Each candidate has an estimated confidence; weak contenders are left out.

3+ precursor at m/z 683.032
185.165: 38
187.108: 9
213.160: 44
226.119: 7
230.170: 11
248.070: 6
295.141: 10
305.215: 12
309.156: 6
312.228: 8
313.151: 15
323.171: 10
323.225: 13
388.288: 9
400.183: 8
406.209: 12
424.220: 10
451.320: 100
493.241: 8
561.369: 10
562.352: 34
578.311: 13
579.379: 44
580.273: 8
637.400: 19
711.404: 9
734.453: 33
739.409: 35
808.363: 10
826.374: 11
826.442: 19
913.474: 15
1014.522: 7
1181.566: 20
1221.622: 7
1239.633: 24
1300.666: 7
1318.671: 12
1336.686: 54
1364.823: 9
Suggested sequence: VLVSPTNPPGATSSC(+57.02)QK(+304.21), probability 0.99
PTMs: carbamidomethylation on C15 and a TMTpro tag on K17 | Theoretical neutral mass: 2046.0740 Da | Intensity explained: 75% | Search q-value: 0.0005 | Protein's organism: Rattus norvegicus | Neutral mass: 2046.074 Da
Fragment matches: y1 +K(+304.21) (451.320); y2 +Q (579.379); y3 +C(+57.02) (739.409); y4 +S (826.442); y5 +S (913.474); y6 +T (1014.522); y9 +PGA (1239.633); y10 +P (1336.686); b2 +VL (213.160); b3 +V (312.228); b7 (711.404); y2-H2O (561.369); y2-NH3 (562.352); y9-H2O (1221.622); y10-H2O (1318.671); a2 (185.165); int(VS) (187.108); int(PGA) (226.119); int(SC(+57.02)) (248.070); int(PTN-H2O) (295.141); int(NPP) (309.156); int(PTN) (313.151); int(PPGA) (323.171); int(SPTN) (400.183); int(PPGAT) (424.220); cleaved tag (305.215)

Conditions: Organism(s): Rattus norvegicus. Sample conditions: material: hippocampus; time: young adult (8 weeks old at start); tmt mix: ethanol gavage and water gavage rats; fraction: 1. The digesting enzyme was trypsin. Mass spectrometer used: Q Exactive HF.